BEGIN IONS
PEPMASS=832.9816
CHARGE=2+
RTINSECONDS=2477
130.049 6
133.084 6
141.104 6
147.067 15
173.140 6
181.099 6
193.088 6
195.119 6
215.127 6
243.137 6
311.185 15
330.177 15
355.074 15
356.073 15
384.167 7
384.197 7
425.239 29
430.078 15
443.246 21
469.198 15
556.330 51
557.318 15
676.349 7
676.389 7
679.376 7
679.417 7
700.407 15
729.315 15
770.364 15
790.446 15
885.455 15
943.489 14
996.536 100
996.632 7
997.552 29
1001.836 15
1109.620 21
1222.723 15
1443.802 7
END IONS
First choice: [Acetyl]-SISILLPAQPSDLLR
Reliability: probable, 90%
Next best: none
Chemical formula: C75H129N19O23; Calculated mass: 1663.9509 Da; Precursor error: -1.3 ppm; Bond coverage: 6 of 14; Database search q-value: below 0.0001
Explained peaks: 130.049 [b1], 243.137 [b2], 425.239 [b4-H2O], 443.246 [b4], 556.330 [b5], 700.407 [y6], 996.536 [y9], 1109.620 [y10], 1222.723 [y11]

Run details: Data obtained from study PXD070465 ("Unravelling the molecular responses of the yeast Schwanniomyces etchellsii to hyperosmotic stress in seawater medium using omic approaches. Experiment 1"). Experimental condition: organism: Schwanniomyces etchellsii; strain: CECT 11406; material: yeast cells. For digestion, trypsin was used. The instrument in this experiment was TripleTOF 6600+.